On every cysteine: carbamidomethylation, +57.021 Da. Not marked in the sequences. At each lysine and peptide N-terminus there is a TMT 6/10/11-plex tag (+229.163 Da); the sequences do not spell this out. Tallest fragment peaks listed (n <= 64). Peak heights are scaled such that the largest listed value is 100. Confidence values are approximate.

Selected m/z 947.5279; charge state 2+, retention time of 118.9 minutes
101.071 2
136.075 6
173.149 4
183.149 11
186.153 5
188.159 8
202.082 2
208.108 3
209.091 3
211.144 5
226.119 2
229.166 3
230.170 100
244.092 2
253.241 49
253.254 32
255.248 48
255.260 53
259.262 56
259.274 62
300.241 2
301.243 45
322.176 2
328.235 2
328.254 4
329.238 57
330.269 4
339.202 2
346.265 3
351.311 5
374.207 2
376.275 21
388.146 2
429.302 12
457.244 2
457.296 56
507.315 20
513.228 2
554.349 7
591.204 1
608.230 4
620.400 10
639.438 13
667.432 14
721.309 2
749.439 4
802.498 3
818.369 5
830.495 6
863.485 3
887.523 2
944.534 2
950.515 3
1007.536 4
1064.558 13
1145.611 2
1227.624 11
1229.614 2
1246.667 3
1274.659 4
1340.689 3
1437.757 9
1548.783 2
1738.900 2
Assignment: VQPIYGGSNEIMK
Assignment confidence: high, 99%
Modified residues: only the fixed ones | Molecular formula: C79[13C]8H142N18[15N]2O24S | Theoretical neutral mass: 1893.0436 Da | Mass error: -1.2 ppm | Share of listed intensity explained: 53% | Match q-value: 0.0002 | Residues whose order the peaks leave open: none
Peak identities: 376.275 y1, 507.315 y2, 620.400 y3, 749.439 y4, 863.485 y5, 950.515 y6, 1007.536 y7, 1064.558 y8, 1227.624 y9, 1437.757 y11, 329.238 b1, 457.296 b2, 554.349 b3, 667.432 b4, 830.495 b5, 887.523 b6, 944.534 b7, 1145.611 b9, 1274.659 b10, 1548.783 y12-NH3, 301.243 a1, 429.302 a2, 639.438 a4, 802.498 a5, 1246.667 a10, 202.082 int(GGS), 339.202 int(QPI), 374.207 int(PIY), 388.146 int(GSNE), 101.071 imm Q, 136.075 imm Y, 230.170 whole tag

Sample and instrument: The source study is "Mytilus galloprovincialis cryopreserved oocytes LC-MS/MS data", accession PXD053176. The sample derives from Mytilus galloprovincialis. Sample details: material: oocytes; multiplexed conditions: seawater control, DMSO 1.5 M, ethylene glycol 1.5 M, each cryoprotectant with flash freezing or monitored slow freezing; fraction: 5. Cleaved with trypsin. Instrument of acquisition: LTQ Orbitrap Elite.